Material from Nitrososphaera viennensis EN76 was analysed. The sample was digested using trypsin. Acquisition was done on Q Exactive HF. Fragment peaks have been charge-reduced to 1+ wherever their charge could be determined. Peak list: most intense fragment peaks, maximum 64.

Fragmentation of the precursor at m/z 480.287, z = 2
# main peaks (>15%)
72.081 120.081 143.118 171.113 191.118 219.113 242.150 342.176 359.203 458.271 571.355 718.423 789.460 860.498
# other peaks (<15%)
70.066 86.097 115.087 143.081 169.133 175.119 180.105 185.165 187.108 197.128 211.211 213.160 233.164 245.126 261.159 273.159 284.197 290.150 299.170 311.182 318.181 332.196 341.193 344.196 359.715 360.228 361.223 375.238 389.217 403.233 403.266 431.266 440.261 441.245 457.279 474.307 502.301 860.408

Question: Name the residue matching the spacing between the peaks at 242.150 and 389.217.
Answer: The residue mass of phenylalanine (F) is 147.068, which matches the gap of 147.067.

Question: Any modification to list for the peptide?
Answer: No, nothing to report.

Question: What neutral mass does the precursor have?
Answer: M = (m/z − 1.00728) × 2 = 958.559 Da.

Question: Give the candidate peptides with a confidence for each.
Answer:
* VAAFIVPSR, 0.99

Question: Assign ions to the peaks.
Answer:
  175.119 y1 +R
  359.203 y3 +PS
  458.271 y4 +V
  571.355 y5 +I
  718.423 y6 +F
  359.715 y6^2
  789.460 y7 +A
  860.498 y8 +A
  171.113 b2 +VA
  242.150 b3 +A
  389.217 b4 +F
  502.301 b5 +I
  245.126 y2-NH3
  341.193 y3-H2O
  342.176 y3-NH3
  440.261 y4-H2O
  441.245 y4-NH3
  143.118 a2
  361.223 a4
  474.307 a5
  115.087 internal-AA-CO
  143.081 internal-AA
  169.133 internal-VP-CO
  185.165 internal-IV-CO
  191.118 internal-AF-CO
  197.128 internal-VP
  213.160 internal-IV
  219.113 internal-AF
  233.164 internal-FI-CO
  261.159 internal-FI
  290.150 internal-AAF
  332.196 internal-AFI
  360.228 internal-FIV
  403.233 internal-AAFI
  431.266 internal-AFIV
  457.279 internal-FIVP
  70.066 immonium P
  72.081 immonium V
  86.097 immonium L/I
  120.081 immonium F

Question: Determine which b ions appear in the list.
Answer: b2, b3, b4 and b5.

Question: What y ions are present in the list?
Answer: y1, y3, y4, y5, y6, y7 and y8.

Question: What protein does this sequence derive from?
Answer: Uncharacterized protein (NVIE_029170, A0A060HPY9), residues 39 to 47.

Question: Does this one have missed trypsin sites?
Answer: No site was missed.